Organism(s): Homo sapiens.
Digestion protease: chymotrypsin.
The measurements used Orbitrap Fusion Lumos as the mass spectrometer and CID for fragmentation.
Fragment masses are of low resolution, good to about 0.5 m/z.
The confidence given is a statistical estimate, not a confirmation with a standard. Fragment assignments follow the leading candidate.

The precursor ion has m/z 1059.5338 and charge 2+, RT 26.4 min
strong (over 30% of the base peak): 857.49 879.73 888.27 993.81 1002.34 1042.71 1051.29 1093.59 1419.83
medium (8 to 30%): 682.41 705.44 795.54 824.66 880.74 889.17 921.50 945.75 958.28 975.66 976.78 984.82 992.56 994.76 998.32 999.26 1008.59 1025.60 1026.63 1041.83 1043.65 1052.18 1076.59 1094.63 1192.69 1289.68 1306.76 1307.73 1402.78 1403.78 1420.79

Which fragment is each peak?
mz,ion
682.41,b7-NH3
705.44,y7
795.54,b8-NH3 or y16²⁺
888.27,y18²⁺
921.50,y9
945.75,y19²⁺
958.28,b19²⁺
992.56,y10
993.81,b20²⁺
1002.34,y20²⁺
1008.59,b10-NH3
1025.60,b10
1026.63,b10 M+1
1076.59,y11-NH3
1093.59,y11
1094.63,y11 M+1
1192.69,y12
1289.68,y13-NH3
1306.76,y13
1307.73,y13 M+1
1402.78,y14-NH3
1403.78,y14-NH3 M+1
1419.83,y14
1420.79,y14 M+1

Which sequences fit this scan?
  DIDANGILNVTATDKSTGKAN: near certain